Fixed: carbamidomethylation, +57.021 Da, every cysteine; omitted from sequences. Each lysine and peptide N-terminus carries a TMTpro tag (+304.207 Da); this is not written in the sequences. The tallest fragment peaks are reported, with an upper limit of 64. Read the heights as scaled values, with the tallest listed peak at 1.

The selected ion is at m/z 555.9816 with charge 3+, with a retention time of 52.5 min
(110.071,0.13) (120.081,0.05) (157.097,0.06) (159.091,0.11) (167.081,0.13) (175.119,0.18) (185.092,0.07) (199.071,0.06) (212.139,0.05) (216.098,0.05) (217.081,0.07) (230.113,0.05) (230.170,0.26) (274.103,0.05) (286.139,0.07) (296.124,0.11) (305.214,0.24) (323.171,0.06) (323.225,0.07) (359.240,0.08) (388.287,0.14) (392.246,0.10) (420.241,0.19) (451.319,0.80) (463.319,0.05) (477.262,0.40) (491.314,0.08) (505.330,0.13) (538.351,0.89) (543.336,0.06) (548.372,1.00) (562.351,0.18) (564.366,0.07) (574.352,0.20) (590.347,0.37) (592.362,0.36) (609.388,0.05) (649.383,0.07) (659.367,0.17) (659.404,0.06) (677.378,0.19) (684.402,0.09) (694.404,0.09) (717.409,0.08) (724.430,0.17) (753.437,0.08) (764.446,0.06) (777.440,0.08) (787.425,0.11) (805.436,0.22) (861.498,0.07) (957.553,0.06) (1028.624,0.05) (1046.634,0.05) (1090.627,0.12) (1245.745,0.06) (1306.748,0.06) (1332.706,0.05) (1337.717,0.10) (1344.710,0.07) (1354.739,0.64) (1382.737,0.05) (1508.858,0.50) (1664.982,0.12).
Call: DGLSQPSEPK [0.99]
Modifications: only the fixed ones
Error: -0.0 ppm
Intensity explained: 41%
Bond coverage: 8 of 9
Source protein: Nucleolar RNA helicase 2 (Ddx21, Q9JIK5)
Residues: 223-232
Organism: Mus musculus
Measured neutral mass: 1664.923 Da
Labelled peaks: 451.32 is y1; 548.37 is y2; 764.45 is y4; 861.50 is y5; 420.24 is b1; 477.26 is b2; 590.35 is b3; 677.38 is b4; 805.44 is b5; 659.40 is y3-H2O; 659.37 is b4-H2O; 787.43 is b5-H2O; 392.25 is a1; 562.35 is a3; 649.38 is a4; 777.44 is a5; 305.21 is whole tag

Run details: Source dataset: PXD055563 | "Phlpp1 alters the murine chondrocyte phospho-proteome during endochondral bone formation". In terms of species, the sample is from Mus musculus. Experimental condition: material: chondrocytes; extract: total protein (unenriched); fraction: 09. Proteolysis was carried out with trypsin. The experiment used Orbitrap Fusion Lumos as its mass spectrometer.